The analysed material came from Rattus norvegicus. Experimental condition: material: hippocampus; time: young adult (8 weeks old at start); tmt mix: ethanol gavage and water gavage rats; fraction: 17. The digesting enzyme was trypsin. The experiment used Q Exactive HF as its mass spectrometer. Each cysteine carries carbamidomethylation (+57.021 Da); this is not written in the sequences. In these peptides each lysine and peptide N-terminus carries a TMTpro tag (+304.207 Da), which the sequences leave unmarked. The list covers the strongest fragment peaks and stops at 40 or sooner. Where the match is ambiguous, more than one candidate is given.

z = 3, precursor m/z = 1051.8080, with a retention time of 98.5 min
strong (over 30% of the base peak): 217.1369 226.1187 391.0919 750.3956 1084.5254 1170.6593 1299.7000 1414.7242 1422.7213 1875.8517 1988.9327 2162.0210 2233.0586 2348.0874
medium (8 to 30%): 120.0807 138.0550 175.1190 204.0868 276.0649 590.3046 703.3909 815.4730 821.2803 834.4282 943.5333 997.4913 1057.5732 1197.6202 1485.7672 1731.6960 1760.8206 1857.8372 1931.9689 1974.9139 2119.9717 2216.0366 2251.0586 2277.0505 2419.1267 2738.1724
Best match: TQTDFNDMEDDDPQISYMISAWAR (prob. 90%)
Mods: only the fixed ones; Calculated mass: 3152.4028 Da; Mass error: -0.2 ppm; Backbone bonds with an ion: 8 of 23; Precursor neutral mass: 3152.402 Da; Order taken from the database: T1-D4, F5-D12, P13-I15, S20-A23
Peak labels: y1 175.1190, y5 590.3046, y6 703.3909, y7 834.4282, y8 997.4913, y9 1084.5254, y12 1422.7213, b4 750.3956, b12 1731.6960, imm. F 120.0807